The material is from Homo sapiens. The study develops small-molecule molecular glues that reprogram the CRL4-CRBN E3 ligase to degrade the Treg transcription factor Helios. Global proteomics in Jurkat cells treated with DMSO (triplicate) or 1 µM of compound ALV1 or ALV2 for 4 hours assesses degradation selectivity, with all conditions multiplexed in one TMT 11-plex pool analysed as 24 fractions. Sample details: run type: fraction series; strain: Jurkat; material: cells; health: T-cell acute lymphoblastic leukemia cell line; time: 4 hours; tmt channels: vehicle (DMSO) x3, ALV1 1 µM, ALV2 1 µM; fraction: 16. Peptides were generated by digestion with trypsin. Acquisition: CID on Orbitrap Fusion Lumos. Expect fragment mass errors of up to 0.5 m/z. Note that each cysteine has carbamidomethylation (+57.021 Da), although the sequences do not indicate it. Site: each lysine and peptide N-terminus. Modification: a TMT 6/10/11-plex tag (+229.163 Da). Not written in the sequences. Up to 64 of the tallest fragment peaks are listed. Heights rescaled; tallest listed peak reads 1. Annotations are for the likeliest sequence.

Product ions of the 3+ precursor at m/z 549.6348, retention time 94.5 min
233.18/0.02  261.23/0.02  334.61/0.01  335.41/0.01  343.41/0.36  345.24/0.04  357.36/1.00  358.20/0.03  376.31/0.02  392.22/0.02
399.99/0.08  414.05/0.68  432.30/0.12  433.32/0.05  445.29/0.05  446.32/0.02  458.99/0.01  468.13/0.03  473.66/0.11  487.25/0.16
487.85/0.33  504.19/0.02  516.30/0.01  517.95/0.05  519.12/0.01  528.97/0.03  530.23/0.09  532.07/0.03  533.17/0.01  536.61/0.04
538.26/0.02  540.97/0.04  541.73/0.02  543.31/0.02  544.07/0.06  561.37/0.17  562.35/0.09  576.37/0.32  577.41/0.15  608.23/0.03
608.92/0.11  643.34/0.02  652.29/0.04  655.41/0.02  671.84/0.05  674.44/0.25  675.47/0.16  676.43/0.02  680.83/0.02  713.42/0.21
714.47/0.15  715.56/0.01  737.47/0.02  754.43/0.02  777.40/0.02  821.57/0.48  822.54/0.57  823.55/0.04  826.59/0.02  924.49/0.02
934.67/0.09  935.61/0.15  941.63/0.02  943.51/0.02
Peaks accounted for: {"y3 +GLR": 345.24, "y4 +S": 432.30, "y5 +E": 561.37, "y6 +I": 674.44, "y7 +F": 821.57, "y8 +I": 934.67, "y9^2 +H": 536.61, "b2 +TN": 445.29, "b3 +M": 576.37, "b4 +H": 713.42, "b4^2": 357.36, "b5^2 +I": 414.05, "b6^2 +F": 487.25, "y4 isotope": 433.32, "b2 isotope": 446.32, "b3 isotope": 577.41}
ID: TNMHIFIESGLR
Estimated confidence: very strong, 99%
Modifications: only the fixed ones | Theoretical neutral mass: 1645.8813 Da | Backbone bonds with an ion: 8 of 11 | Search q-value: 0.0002 | Taxon: Homo sapiens | Measured neutral mass: 1645.883 Da